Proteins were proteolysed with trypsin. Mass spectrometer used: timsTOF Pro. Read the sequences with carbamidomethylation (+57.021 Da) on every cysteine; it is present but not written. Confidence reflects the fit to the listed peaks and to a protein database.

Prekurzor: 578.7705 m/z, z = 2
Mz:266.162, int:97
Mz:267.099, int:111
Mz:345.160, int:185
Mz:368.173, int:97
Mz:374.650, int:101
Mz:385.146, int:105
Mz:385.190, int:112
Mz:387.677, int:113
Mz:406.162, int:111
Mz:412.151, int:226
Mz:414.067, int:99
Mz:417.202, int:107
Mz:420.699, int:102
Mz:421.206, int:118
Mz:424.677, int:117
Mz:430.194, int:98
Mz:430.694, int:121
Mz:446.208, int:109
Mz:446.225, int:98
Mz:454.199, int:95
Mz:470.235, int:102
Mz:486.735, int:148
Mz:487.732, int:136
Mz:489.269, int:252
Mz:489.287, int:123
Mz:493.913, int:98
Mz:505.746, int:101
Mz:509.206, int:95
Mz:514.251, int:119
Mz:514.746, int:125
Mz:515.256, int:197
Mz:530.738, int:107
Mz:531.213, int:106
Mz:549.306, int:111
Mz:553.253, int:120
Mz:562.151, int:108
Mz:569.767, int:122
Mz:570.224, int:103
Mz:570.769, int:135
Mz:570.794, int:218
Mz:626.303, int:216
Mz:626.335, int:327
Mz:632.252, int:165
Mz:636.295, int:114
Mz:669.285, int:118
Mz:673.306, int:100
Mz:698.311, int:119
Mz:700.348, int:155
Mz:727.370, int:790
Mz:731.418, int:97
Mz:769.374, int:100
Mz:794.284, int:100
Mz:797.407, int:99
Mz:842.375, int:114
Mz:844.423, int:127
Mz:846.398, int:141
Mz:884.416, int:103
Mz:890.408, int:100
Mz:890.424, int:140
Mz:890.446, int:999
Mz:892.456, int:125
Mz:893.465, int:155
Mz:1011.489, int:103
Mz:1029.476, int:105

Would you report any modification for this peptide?
No, none to report.

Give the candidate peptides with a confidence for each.
EHYTHNTVR (confidence 0.95)

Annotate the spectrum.
  489.287 y4
  505.746 y8-17^2
  514.251 y8^2
  531.213 b4
  569.767 prec-18^2
  626.335 y5
  890.446 y7

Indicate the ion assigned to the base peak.
The signal at m/z 890.446 is annotated y7: the last 7 residues (YTHNTVR), charge 1+.